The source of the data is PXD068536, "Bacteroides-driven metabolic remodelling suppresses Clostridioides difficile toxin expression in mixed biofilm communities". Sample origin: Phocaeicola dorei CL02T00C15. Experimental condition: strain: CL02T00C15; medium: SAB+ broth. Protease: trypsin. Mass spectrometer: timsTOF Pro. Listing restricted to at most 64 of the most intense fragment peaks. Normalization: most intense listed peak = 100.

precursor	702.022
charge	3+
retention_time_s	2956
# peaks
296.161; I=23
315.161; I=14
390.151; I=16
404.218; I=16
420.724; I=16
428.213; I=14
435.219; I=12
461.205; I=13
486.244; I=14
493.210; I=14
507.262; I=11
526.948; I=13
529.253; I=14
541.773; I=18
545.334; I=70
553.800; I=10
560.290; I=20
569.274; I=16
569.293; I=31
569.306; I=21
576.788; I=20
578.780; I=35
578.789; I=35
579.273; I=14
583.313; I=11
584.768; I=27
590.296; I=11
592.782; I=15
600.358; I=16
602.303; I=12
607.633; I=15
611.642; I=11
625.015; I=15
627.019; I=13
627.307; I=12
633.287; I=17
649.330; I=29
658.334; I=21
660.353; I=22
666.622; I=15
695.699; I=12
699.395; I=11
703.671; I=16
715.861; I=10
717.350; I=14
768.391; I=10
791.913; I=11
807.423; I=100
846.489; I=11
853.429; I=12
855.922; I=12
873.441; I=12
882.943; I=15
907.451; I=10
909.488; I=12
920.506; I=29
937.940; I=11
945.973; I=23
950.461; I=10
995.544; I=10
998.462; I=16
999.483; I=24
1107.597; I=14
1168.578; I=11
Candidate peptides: {"VNFVHNGTEWLFDPTVTK": "90%"}
Elemental formula: C98H142N24O28 | Monoisotopic mass: 2103.0425 Da | Matched intensity: 31% | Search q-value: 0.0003 | Precursor neutral mass: 2103.044 Da | Order taken from the database: V1-N2, F3-G7, P14-K18
Explained peaks: y(7) at 807.423, y(5) at 545.334, b(11)²⁺ at 649.330, y(8) at 920.506, y(16)²⁺ at 945.973, y(6) at 660.353, b(9) at 998.462, y(7)²⁺ at 404.218, b(10)²⁺ at 592.782, internal FDPT at 461.205, b(8)²⁺ at 435.219, y(9)²⁺ at 553.800, b(7) at 768.391